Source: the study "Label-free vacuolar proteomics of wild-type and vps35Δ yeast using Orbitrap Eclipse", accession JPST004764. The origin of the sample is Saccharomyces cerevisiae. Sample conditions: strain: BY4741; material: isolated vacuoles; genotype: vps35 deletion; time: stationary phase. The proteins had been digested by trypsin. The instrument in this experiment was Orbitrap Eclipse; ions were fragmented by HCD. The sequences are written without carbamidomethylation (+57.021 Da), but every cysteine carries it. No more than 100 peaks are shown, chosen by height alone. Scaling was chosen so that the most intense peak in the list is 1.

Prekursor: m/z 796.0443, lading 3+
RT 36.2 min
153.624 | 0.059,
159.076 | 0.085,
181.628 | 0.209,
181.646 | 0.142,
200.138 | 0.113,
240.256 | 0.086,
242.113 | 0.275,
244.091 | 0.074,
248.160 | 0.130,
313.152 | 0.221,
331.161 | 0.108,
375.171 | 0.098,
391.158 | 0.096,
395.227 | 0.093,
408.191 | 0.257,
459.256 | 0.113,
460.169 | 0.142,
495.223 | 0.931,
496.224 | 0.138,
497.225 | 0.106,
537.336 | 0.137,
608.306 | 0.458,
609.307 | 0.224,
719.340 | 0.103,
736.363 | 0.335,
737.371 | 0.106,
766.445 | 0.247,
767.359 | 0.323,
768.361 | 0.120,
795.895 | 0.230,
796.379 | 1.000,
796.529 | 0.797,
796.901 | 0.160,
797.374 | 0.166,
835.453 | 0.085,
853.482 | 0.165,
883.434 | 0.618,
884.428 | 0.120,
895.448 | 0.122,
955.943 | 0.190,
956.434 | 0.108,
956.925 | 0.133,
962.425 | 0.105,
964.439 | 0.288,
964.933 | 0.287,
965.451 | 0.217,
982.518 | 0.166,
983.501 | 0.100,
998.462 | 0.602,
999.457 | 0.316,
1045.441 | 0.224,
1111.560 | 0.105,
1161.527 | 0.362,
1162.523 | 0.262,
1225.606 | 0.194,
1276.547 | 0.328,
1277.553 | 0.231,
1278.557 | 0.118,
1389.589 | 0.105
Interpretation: ASTAKPPISEQDYDFQISCTK (99%)
Modified residues: only the fixed ones
Elemental formula: C103H160N26O37S
Calculated monoisotopic mass: 2385.1158 Da
Error: -2.0 ppm
Share of listed intensity explained: 61%
Bond coverage: 15 of 20
Source protein: Probable dolichyl-phosphate-mannose--protein mannosyltransferase 7 (PMT7, Q06644)
Protein positions: 381-401
Precursor neutral mass: 2385.111 Da
Order not fixed by the main ion series: A1-S2, T3-A4, P6-I8, T20-K21
Peaks accounted for: 495.223 (y4) | 883.434 (y7) | 998.462 (y8) | 608.306 (y5) | 1161.527 (y9) | 736.363 (y6) | 1276.547 (y10) | 999.457 (y8 M+1) | 964.439 (y16^2+) | 964.933 (y16^2+ M+1) | 242.113 (b3-18) | 1162.523 (y9 M+1) | 408.191 (y3) | 766.445 (b8) | 1277.553 (y10 M+1) | 609.307 (y5 M+1) | 313.152 (b4-18) | 1225.606 (b12) | 982.518 (b10) | 853.482 (b9) | 460.169 (internal SEQD) | 496.224 (y4 M+1) | 248.160 (y2) | 1278.557 (y10 M+2) | 459.256 (b5) | 200.138 (internal AK) | 331.161 (b4) | 737.371 (y6 M+1) | 719.340 (y6-17) | 391.158 (internal DFQ) | 395.227 (internal PPIS) | 159.076 (b2) | 244.091 (internal QD)